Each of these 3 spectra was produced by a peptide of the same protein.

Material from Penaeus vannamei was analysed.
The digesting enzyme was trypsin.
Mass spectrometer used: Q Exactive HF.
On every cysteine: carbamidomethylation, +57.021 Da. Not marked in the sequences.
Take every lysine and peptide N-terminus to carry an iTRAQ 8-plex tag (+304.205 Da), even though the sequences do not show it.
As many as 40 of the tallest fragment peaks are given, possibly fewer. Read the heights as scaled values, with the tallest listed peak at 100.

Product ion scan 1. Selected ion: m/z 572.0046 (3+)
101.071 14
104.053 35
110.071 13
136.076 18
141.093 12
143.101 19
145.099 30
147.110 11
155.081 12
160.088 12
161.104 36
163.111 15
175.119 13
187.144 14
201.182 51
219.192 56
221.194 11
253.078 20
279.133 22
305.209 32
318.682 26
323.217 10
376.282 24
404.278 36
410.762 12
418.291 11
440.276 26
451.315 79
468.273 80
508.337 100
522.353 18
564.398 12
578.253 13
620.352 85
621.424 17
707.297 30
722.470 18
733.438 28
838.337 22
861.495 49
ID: VTDLQMTLGK, 99%
Peak annotations: 101.07 -> immonium Q, 104.05 -> immonium M, 305.21 -> whole tag, 376.28 -> a1, 404.28 -> b1, 451.32 -> y1, 508.34 -> y2, 620.35 -> b3, 621.42 -> y3, 722.47 -> y4, 733.44 -> b4, 861.50 -> b5

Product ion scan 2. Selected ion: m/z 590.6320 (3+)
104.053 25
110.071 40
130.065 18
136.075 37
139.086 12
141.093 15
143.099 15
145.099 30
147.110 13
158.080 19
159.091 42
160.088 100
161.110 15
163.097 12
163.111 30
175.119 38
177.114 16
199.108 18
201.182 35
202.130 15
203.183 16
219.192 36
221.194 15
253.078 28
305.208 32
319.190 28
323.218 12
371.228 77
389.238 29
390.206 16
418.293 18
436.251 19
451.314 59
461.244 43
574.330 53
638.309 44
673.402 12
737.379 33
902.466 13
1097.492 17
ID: MSDVMNDVIASGAR, 99%
Peak annotations: 104.05 -> immonium M, 175.12 -> y1, 371.23 -> int VIAS, 390.21 -> y4, 436.25 -> b1, 461.24 -> y5, 574.33 -> y6, 638.31 -> b3, 673.40 -> y7, 737.38 -> b4, 902.47 -> y9, 1097.49 -> b7

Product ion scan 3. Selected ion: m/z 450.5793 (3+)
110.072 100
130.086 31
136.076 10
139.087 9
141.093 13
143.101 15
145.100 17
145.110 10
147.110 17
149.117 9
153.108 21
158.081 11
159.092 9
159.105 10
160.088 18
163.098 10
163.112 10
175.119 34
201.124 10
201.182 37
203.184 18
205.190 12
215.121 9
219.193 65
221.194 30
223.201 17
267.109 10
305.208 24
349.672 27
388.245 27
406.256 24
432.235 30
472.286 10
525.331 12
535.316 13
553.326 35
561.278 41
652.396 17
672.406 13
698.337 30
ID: TFVHEWAR, 99%
Peak annotations: 110.07 -> immonium H, 159.09 -> immonium W, 175.12 -> y1, 267.11 -> int HE, 349.67 -> y5++, 406.26 -> b1, 432.24 -> y3, 525.33 -> a2, 535.32 -> b2-H2O, 553.33 -> b2, 561.28 -> y4, 652.40 -> b3, 698.34 -> y5

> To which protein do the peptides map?
VWFA domain-containing protein (C7M84_015309, A0A423SR00).

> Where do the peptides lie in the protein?
TFVHEWAR (163-170), MSDVMNDVIASGAR (436-449), VTDLQMTLGK (790-799).

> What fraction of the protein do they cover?
In residues: 32 of 928, or 3%.